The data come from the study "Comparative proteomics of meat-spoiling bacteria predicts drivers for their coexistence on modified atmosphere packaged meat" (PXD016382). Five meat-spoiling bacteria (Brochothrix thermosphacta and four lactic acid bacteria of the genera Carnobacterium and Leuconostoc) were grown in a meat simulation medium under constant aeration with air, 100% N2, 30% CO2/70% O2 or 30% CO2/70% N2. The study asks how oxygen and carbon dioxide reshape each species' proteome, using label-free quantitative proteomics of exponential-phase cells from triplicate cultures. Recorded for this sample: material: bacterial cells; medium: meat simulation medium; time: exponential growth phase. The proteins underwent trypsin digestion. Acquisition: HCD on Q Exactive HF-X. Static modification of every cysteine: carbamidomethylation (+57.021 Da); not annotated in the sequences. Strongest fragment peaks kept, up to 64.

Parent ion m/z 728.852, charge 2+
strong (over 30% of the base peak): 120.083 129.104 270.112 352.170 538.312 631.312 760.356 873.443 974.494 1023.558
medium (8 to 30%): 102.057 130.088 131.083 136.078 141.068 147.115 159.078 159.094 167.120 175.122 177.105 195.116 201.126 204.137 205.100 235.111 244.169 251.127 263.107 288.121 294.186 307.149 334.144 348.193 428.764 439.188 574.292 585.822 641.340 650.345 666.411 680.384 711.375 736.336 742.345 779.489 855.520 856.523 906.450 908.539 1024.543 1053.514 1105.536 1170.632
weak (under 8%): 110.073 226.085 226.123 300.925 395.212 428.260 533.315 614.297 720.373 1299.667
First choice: GFFMTLEGPEGSGK
Confidence in the match: 99%
Mods: none | Formula: C65H97N15O21S | Bonds covered: 10 of 13 | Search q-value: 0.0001 | Species: Brochothrix thermosphacta | Order not shown by the fragments: G1-F2, P9-E10, G11-S12
Assignments:
ion	m/z
y1 +K	147.115
y2 +G	204.137
y4 +GS	348.193
y6 +PE	574.292
y7 +G	631.312
y8 +E	760.356
y9 +L	873.443
y10 +T	974.494
y11 +M	1105.536
b2 +GF	205.100
b3 +F	352.170
y1-18	129.104
y1-17	130.088
y8-18	742.345
a2	177.105
imm(E)	102.057
imm(F)	120.083
Likely also present: GTEFDELKPFFK [z=2] - b2 159.078, b3 288.121, y2 294.186, y4 538.312, y5 666.411, y6 779.489, y7 908.539, y9 1170.632